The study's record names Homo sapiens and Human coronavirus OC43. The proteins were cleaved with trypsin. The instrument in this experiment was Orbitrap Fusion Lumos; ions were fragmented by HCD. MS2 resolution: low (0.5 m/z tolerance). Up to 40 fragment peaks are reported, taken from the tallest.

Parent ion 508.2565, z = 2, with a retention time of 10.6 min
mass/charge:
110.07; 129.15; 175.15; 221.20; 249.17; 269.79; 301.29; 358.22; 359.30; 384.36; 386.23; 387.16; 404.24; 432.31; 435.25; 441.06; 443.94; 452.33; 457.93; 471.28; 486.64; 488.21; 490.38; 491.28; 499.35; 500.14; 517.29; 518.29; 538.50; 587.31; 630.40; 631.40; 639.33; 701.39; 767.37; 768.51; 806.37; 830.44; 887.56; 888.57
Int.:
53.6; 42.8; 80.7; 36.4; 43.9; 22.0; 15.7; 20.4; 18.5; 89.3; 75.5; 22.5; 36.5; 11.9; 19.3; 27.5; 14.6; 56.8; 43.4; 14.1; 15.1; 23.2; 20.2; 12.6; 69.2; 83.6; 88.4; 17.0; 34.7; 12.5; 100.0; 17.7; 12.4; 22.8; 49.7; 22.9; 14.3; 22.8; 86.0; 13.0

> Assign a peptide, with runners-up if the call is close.
(pyro)-QHHLLNDR [99%]

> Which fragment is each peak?
630.40 is y_5 | 384.36 is y_6++ | 517.29 is y_4 | 175.15 is y_1 | 386.23 is b_3 | 110.07 is immonium H | 767.37 is y_6 | 249.17 is b_2 | 404.24 is y_3 | 221.20 is a_2 | 768.51 is y_6 isotope | 358.22 is a_3 | 631.40 is y_5 isotope | 518.29 is y_4 isotope | 443.94 is y_7-H2O++ | 471.28 is a_4

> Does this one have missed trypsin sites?
None.